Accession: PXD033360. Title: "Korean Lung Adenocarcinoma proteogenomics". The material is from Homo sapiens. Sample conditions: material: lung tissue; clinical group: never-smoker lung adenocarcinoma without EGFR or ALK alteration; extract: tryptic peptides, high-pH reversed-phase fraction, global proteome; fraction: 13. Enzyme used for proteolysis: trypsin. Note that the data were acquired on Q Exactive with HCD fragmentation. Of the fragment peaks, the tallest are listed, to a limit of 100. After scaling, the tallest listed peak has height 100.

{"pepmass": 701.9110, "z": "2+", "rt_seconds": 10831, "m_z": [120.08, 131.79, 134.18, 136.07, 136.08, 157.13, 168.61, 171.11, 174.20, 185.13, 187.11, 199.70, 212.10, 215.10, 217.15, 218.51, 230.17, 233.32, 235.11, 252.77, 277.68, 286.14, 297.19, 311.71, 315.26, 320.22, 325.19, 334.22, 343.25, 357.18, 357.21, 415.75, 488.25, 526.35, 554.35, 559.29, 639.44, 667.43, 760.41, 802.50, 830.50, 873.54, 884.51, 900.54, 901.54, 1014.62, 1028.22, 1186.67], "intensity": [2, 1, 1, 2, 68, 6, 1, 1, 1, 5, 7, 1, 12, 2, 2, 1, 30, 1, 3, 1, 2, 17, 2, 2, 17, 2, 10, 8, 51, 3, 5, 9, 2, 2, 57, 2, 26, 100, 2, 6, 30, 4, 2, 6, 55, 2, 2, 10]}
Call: (+229.16)-IPNIYAIGDVV 99%
PTMs: a TMT 6/10/11-plex tag on the N-terminus
Calculated monoisotopic mass: 1401.8071 Da
Mass error: +0.3 ppm
Intensity explained: 91%
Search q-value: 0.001
From protein: Dihydrolipoyl dehydrogenase, mitochondrial (DLD, P09622)
Position in protein: 347-357
Termini: one end was not made by the enzyme
Residues whose order the peaks leave open: P2-N3, G8-D9
Matched peaks: 217.15 (y2), 343.25 (b1), 554.35 (b3), 667.43 (b4), 830.50 (b5), 901.54 (b6), 1014.62 (b7), 1186.67 (b9), 884.51 (b6-NH3), 315.26 (a1), 526.35 (a3), 639.44 (a4), 802.50 (a5), 873.54 (a6), 157.13 (internal AI-CO), 171.11 (internal IG), 185.13 (internal AI), 187.11 (internal DV-CO), 212.10 (internal PN), 215.10 (internal DV), 235.11 (internal YA), 286.14 (internal IGD), 325.19 (internal PNI), 357.18 (internal AIGD), 488.25 (internal PNIY), 559.29 (internal PNIYA), 136.08 (Y immonium), 230.17 (intact tag)